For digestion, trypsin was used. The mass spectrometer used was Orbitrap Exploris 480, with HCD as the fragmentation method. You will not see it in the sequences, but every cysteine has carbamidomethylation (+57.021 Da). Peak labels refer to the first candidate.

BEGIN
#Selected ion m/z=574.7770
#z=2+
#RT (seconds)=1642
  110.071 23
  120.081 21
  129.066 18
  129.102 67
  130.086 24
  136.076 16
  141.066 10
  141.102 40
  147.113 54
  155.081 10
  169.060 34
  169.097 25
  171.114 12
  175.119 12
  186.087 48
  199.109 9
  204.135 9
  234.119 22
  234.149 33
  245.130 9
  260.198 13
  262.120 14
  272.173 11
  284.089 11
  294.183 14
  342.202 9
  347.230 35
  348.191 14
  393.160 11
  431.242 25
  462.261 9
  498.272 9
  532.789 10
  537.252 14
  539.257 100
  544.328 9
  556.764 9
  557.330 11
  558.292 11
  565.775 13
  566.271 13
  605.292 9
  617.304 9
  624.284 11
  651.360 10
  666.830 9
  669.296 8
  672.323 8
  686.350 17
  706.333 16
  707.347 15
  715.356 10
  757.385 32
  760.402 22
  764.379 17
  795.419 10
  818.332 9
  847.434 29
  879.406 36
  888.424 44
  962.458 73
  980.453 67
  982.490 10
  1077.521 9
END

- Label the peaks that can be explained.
  147.113 y1 +K | 260.198 y2 +L | 764.379 y6 | 879.406 y7 +D | 980.453 y8 +T | 539.257 y9++ +P | 169.097 b2 +AP | 129.102 y1-H2O | 130.086 y1-NH3 | 141.102 a2 | 565.775 precursor-H2O++

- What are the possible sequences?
  1) APTDCCLALK - 99%

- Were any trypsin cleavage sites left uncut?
  Zero.

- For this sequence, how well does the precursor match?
  m/z (calc) = 574.7756; error = +2.5 ppm.